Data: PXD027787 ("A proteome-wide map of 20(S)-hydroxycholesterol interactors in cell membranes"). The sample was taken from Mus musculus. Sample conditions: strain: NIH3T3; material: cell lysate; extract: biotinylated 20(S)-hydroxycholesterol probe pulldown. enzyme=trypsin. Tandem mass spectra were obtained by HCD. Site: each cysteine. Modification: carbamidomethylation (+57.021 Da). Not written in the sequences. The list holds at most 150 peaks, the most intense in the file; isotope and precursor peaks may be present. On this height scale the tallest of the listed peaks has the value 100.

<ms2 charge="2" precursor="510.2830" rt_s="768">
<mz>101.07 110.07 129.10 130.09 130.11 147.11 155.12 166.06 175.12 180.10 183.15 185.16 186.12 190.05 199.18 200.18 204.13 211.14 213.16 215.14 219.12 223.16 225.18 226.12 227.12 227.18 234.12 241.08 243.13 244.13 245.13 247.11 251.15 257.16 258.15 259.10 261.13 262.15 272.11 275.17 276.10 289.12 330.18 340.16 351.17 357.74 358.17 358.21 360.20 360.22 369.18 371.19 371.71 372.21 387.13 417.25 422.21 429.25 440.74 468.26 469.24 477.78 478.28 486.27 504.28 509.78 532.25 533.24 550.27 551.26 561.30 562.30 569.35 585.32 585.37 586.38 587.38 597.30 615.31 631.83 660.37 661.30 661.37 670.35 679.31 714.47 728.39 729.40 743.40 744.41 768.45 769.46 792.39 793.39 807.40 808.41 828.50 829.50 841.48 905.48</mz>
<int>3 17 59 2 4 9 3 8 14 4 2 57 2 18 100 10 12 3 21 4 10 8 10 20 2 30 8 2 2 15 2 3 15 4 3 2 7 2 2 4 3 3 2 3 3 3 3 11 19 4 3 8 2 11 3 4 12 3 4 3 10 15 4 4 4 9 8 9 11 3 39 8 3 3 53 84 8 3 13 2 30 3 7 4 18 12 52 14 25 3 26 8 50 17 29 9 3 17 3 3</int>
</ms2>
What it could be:
* VIM[Oxidation]VGSGGVGK (prob. 98%)
Modified residues: oxidation on M3; Calculated monoisotopic mass: 1018.5481 Da; Precursor error: +3.3 ppm; Backbone bonds with an ion: 8 of 10; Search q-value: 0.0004; Observed mass: 1018.551 Da; Residues whose order the peaks leave open: V1-I2, G8-V9
Marked peaks:
| m/z | ion |
|---|---|
| 129.10 | y1-H2O+ |
| 185.16 | a2+ |
| 561.30 | y7+ |
| 660.37 | y8+ |
| 807.40 | y9+ |
| 743.40 | y9-CH4SO+ |
| 213.16 | b2+ |
| 360.20 | b3+ |
| 244.13 | y6-NH3++ |
| 204.13 | y2+ |
| 147.11 | y1+ |
| 808.41 | y9+ isotope |
| 562.30 | y7+ isotope |
| 661.37 | y8+ isotope |
| 130.11 | y1-H2O+ isotope |
| 478.28 | parent-CH4SO++ |
| 417.25 | y5+ |
| 360.22 | y4+ |
| 504.28 | y6+ |
| 486.27 | y6-H2O+ |
| 744.41 | y9-CH4SO+ isotope |
| 259.10 | internal GSGG |
| 130.09 | y1-NH3+ |
| 186.12 | y2-H2O+ |